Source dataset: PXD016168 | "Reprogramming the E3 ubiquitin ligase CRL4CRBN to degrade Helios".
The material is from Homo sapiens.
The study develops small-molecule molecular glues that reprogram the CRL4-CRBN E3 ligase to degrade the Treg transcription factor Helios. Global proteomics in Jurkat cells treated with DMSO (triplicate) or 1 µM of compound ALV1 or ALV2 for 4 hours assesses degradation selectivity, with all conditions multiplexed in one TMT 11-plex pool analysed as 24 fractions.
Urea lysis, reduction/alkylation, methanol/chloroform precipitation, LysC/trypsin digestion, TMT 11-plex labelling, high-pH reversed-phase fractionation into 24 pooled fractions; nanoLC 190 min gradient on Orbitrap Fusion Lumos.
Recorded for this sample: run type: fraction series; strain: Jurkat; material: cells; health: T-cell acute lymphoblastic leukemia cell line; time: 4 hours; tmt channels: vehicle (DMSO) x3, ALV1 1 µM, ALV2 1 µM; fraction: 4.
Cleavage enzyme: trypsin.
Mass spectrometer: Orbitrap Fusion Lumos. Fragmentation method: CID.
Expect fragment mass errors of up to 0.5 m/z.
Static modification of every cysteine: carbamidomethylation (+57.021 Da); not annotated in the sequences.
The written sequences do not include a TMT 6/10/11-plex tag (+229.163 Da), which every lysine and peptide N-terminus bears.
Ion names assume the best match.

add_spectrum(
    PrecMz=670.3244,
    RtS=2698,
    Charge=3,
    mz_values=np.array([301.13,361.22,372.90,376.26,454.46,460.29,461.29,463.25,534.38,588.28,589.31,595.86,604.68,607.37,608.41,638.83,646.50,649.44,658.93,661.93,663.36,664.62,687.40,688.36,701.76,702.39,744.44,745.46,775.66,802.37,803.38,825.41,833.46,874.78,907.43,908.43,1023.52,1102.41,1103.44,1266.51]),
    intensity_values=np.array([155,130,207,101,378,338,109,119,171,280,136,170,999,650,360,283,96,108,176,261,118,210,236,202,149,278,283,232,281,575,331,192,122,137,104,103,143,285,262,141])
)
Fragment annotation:
361.22  y3 +VSR
460.29  y4 +V
607.37  y5 +F
744.44  y6 +H
372.90  y6^2
907.43  y7 +Y
454.46  y7^2
604.68  y10^2 +GQD
661.93  y11^2 +D
588.28  b3 +DNE
687.40  b4 +V
802.37  b5 +D
1102.41  b8 +GQD
701.76  b10^2 +YH
874.78  b13^2 +FVV
775.66  b11^2 or y13^2
664.62  prec-H2O^3
461.29  y4 iso1
803.38  b5 iso1
Peptide call: DNEVDGQDYHFVVSR, almost certain
PTMs: only the fixed ones | Chemical formula: C84[13C]4H130N23[15N]O30 | Theoretical neutral mass: 2007.9489 Da | Error: +1.2 ppm | Intensity explained: 62% | Taxon: Homo sapiens | Order not fixed by the main ion series: D1-E3, G6-D8, S14-R15